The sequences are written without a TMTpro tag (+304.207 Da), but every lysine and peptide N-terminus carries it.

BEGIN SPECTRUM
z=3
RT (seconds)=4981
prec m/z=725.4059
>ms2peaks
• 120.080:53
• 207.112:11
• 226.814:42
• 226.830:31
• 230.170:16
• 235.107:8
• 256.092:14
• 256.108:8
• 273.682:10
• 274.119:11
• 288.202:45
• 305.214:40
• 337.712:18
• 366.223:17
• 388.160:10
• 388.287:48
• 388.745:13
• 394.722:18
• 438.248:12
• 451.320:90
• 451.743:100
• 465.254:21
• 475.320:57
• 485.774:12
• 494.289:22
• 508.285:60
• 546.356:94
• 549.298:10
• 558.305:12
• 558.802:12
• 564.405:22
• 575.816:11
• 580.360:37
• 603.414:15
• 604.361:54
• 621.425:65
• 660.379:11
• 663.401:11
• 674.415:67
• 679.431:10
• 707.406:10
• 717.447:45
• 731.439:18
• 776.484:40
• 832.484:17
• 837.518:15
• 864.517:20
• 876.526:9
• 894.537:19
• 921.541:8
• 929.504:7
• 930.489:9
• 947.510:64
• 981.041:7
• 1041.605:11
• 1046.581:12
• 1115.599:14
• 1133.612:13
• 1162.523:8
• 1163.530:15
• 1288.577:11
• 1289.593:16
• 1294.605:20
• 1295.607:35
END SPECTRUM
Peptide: GLAQGTDVSFGS(-h2o)FGLK (confidence 0.85)
Precursor error: -3.2 ppm
Cleavages seen: 13 of 15
Observed mass: 2173.196 Da
Peak identities: 120.080 [imm. F], 256.108 [int(FGS(-h2o)-H2O)], 274.119 [int(FGS(-h2o))], 305.214 [cleaved tag], 451.320 [y(1)], 475.320 [b(2)], 546.356 [b(3)], 564.405 [y(2)], 603.414 [y(3)-H2O], 621.425 [y(3)], 674.415 [b(4)], 731.439 [b(5)], 832.484 [b(6)], 837.518 [y(5)], 876.526 [y(6)-H2O], 894.537 [y(6)], 929.504 [b(7)-H2O], 930.489 [b(7)-NH3], 947.510 [b(7)], 1041.605 [y(7)], 1046.581 [b(8)], 1115.599 [b(9)-H2O], 1133.612 [b(9)]

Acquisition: Protease for the digest: trypsin. Spectrometer: Orbitrap Fusion Lumos.